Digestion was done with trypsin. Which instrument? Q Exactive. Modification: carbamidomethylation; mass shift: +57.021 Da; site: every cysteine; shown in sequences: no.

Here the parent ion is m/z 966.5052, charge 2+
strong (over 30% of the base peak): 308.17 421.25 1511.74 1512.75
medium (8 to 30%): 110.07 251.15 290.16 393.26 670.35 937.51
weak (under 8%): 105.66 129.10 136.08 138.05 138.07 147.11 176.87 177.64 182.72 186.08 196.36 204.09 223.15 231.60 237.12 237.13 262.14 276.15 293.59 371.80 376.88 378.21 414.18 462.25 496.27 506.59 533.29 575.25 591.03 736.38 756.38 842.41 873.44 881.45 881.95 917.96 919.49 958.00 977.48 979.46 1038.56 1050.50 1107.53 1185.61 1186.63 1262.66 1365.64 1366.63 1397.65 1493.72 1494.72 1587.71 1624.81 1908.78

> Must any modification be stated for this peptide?
The answer is no.

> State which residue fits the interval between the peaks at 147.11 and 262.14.
Observed 115.03, residue mass 115.03, matched to aspartate (D).

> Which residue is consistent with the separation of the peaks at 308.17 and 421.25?
The residue mass of leucine or isoleucine (L/I) is 113.08, which matches the gap of 113.08.

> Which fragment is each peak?
| m/z | ion |
|---|---|
| 147.11 | y1 |
| 262.14 | y2 |
| 462.25 | y4 |
| 533.29 | y5 |
| 670.35 | y6 |
| 937.51 | y9 |
| 1038.56 | y10 |
| 1185.61 | y11 |
| 1511.74 | y14 |
| 756.38 | y14^2 |
| 1624.81 | y15 |
| 881.45 | y16^2 |
| 308.17 | b3 |
| 421.25 | b4 |
| 1262.66 | b12 |
| 129.10 | y1-H2O |
| 919.49 | y9-H2O |
| 1493.72 | y14-H2O |
| 1494.72 | y14-NH3 |
| 290.16 | b3-H2O |
| 977.48 | b9-H2O |
| 393.26 | a4 |
| 223.15 | HL-CO internal |
| 237.13 | VH internal |
| 251.15 | HL internal |
| 575.25 | PNDFT internal |
| 110.07 | imm(H) |
| 1186.63 | y11 isotope |
| 1512.75 | y14 isotope |

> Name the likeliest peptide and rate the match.
AVHLPNDFTPAVHASLDK (prob. 99%)

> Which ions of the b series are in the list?
b3, b4 and b12.

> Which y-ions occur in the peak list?
y1, y2, y4, y5, y6, y9, y10, y11, y14, y15 and y16.

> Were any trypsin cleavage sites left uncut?
No site was missed.

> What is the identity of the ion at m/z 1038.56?
The signal at m/z 1038.56 corresponds to y10, namely the last 10 residues (TPAVHASLDK), charge 1+.